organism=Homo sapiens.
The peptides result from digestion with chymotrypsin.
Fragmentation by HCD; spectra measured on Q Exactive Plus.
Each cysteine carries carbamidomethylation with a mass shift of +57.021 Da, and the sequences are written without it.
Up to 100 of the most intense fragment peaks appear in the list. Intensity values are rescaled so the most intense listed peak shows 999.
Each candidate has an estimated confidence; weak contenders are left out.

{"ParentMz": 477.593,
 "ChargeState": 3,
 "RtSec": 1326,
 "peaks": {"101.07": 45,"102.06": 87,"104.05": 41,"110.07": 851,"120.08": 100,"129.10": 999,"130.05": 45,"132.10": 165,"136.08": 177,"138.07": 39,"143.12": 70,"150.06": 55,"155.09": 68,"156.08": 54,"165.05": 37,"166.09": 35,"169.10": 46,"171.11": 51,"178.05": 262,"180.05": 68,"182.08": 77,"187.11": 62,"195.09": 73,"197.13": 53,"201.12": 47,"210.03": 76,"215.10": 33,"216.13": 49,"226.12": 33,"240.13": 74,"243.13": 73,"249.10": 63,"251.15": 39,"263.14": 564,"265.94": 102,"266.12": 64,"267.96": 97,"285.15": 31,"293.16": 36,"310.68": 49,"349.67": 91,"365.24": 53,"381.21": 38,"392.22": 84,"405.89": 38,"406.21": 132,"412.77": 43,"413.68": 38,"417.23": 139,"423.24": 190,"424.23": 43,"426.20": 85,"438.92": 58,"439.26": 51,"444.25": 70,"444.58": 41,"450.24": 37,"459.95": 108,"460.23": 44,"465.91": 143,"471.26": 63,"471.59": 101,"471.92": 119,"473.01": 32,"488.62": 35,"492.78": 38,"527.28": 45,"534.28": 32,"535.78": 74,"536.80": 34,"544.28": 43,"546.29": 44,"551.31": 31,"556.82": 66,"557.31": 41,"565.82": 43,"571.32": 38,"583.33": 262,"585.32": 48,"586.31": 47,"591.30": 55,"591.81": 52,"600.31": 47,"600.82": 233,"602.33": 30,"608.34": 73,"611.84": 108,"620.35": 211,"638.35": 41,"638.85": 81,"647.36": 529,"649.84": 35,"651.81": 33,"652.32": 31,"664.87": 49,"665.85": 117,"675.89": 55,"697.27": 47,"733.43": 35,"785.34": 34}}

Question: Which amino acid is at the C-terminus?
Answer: Y (tyrosine).

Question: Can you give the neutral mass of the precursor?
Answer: Computed: 1429.757 Da. Method: (m/z − 1.00728) × 3.

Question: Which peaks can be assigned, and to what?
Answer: {"immonium H": 110.07, "y10^2+": 647.36, "y9^2+": 583.33, "y5": 620.35, "immonium Y": 136.08, "b6^2+": 406.21, "precursor-NH3^3+": 471.92, "precursor-H2O^3+": 471.59, "immonium F": 120.08, "b5^2+": 349.67, "immonium E": 102.06, "y10-NH3^2+": 638.85, "y1": 182.08, "b2": 266.12, "b2-NH3": 249.10, "y5^2+": 310.68, "immonium Q": 101.07, "y10-H2O^2+": 638.35, "y6": 733.43, "b4^2+": 285.15}

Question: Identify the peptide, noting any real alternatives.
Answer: HQFRELPGRKY [0.99]

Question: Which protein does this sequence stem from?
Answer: NADH dehydrogenase [ubiquinone] 1 alpha subcomplex subunit 10, mitochondrial (NDUFA10, O95299), residues 329 to 339.

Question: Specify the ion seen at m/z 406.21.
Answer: What appears at m/z 406.21 is b6^2+, namely the first 6 residues (HQFREL), charge 2+.